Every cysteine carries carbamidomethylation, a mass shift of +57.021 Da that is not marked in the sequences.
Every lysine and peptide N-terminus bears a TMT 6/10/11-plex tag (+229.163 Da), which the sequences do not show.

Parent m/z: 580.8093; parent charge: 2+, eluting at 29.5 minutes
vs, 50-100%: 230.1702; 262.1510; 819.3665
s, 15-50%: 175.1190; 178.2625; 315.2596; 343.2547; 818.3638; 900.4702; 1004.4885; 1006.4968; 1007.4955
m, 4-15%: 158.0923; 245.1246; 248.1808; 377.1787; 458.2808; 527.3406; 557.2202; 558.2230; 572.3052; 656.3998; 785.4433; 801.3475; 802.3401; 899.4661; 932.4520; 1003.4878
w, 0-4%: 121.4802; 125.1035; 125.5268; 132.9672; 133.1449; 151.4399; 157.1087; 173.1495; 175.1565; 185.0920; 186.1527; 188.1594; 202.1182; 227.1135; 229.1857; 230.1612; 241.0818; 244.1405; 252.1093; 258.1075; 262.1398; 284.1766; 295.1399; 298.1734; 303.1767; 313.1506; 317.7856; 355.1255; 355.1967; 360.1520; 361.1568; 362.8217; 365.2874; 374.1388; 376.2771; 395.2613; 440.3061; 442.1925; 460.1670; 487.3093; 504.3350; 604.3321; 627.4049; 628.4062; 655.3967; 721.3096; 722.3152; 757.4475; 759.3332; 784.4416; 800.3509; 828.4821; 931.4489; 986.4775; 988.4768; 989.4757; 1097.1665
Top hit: LPSQEDSR
Match confidence: confident
PTMs: only the fixed ones
Elemental formula: C45[13C]4H82N13[15N]O18
Theoretical neutral mass: 1159.6036 Da
Precursor mass error: +0.4 ppm
Intensity explained: 54%
Bond coverage: 7 of 7
Order taken from the database: none
Explained peaks:
  175.12 y1
  262.15 y2
  377.18 y3
  721.31 y6
  361.16 y6^2
  818.36 y7
  343.25 b1
  440.31 b2
  527.34 b3
  655.40 b4
  784.44 b5
  899.47 b6
  157.11 y1-H2O
  158.09 y1-NH3
  244.14 y2-H2O
  245.12 y2-NH3
  360.15 y3-NH3
  800.35 y7-H2O
  315.26 a1
  627.40 a4
  185.09 int(PS)
  258.11 int(QE)
  295.14 int(PSQ-H2O)
  313.15 int(PSQ)
  442.19 int(PSQE)
  460.17 int(SQED)
  557.22 int(PSQED)
  230.17 intact tag

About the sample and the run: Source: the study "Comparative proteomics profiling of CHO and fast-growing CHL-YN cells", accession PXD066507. The specimen is from Cricetulus griseus. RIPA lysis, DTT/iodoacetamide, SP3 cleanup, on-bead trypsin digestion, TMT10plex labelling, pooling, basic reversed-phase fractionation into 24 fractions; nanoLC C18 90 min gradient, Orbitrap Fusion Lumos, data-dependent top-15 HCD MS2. Sample details: tmt channels: CHO-K1-IgG cells, CHL-YN-IgG cells, lung tissue (triplicates); fraction: 23. Proteolysis was carried out with trypsin. MS/MS on Orbitrap Fusion Lumos, fragmentation by HCD.